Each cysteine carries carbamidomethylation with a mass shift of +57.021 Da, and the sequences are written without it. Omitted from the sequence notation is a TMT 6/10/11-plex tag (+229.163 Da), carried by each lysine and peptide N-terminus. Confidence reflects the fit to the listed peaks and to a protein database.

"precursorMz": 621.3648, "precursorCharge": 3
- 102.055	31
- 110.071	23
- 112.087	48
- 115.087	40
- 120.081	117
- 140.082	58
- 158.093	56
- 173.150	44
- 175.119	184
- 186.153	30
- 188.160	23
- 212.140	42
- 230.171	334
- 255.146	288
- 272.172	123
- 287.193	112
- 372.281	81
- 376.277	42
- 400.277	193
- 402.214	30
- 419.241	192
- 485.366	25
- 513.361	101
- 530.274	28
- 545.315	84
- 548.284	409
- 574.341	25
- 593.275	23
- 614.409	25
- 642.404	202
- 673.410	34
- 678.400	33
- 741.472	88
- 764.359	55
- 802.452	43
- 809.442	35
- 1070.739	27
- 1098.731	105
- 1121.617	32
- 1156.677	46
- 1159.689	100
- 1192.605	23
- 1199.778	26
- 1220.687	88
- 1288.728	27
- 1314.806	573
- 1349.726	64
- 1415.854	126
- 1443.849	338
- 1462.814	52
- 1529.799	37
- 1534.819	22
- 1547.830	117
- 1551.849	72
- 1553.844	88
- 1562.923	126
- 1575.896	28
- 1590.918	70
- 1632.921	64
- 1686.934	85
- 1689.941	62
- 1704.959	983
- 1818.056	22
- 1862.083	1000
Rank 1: GLIEVKTDEFPR
Match confidence: 99%
Modified residues: only the fixed ones; Elemental formula: C79[13C]8H142N18[15N]2O24; Explained intensity: 71%; Source protein: Acetyl-CoA acetyltransferase, cytosolic (ACAT2, Q9BWD1); Order taken from the database: none
Assigned peaks:
ion	m/z
y1	175.119
y2	272.172
y3	419.241
y4	548.284
y6	764.359
y7	1121.617
y8	1220.687
y9	1349.726
y10	1462.814
y11	1575.896
b1	287.193
b2	400.277
b3	513.361
b4	642.404
b5	741.472
b6	1098.731
b7	1199.778
b8	1314.806
b9	1443.849
b10	1590.918
y1-NH3	158.093
y2-NH3	255.146
y3-NH3	402.214
y4-H2O	530.274
a2	372.281
a3	485.366
a4	614.409
a6	1070.739
a9	1415.854
a10	1562.923
parent	1862.083
internal KTD	574.341
internal VKTD	673.410
imm(E)	102.055
imm(R-NH3)	112.087
imm(F)	120.081
tag ion	230.171

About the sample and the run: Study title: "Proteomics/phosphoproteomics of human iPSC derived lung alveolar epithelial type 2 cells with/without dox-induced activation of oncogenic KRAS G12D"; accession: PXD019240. The sample was obtained from Homo sapiens. The sample: strain: iPSC line with NKX2-1 GFP and SFTPC tdTomato reporters; material: iPSC-derived alveolar epithelial type 2 cells; genotype: doxycycline-inducible KRAS G12D in AAVS1; extract: whole proteome; tmt mix: doxycycline vs vehicle. Proteins were cut into peptides with trypsin. What were the spectra measured on? Q Exactive HF-X. Peaks come from MaxQuant's processed lists, in which most multiply charged fragments are given as 1+.